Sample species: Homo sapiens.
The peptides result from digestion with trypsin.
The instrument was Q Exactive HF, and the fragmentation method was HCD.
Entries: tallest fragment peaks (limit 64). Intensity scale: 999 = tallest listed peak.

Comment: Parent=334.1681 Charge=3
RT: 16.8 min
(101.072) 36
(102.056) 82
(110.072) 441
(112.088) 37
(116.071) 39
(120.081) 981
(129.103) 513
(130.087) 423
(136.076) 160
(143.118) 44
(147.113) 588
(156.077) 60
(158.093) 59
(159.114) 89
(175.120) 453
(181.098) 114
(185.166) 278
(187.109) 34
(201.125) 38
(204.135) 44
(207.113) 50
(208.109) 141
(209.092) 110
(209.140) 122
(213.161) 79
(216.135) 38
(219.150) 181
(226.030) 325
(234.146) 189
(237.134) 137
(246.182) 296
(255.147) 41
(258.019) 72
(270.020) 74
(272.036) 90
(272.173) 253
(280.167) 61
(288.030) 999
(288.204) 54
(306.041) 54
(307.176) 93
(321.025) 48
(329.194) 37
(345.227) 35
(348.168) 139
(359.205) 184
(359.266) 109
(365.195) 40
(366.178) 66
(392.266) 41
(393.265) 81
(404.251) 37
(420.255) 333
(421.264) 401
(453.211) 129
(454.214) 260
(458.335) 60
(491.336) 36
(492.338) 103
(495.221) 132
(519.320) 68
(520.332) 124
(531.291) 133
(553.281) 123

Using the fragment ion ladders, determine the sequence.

The precursor ion at m/z 334.1681 carries charge 3+, so its neutral mass is 999.482 Da.

y series read C-terminus first; origin at water plus a proton (19.018):
y1 175.120: +156.102 = R
y2 272.173: +97.053 = P
y3 359.205: +87.032 = S
Going from the last y ion to the whole peptide (MH+): 641.28 = unidentified residues

In the b series, reading runs from the N-terminus and begins at a proton (1.007):
b2 237.134: +236.127 = a gap (could be H + V, in either order)
b3 366.178: +129.044 = E
b4 495.221: +129.043 = E

Across the two ladders, b 495.221 to the complement of y 359.205: 147.07 = F

What the steps support is <gap 236.127>EEFSPR; they leave the rest open.

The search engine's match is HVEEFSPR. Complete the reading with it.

HV accounts for the 236.127 gap (calc. 236.127).
Its calculated mass is 999.477 Da, and the precursor gives 999.482.

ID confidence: confident
Assignments: 102.056: E immonium, 110.072: H immonium, 112.088: R-NH3 immonium, 120.081: F immonium, 158.093: y1-NH3, 175.120: y1, 209.140: a2, 237.134: b2, 255.147: y2-NH3, 272.173: y2, 348.168: b3-H2O, 359.205: y3, 366.178: b3, 495.221: b4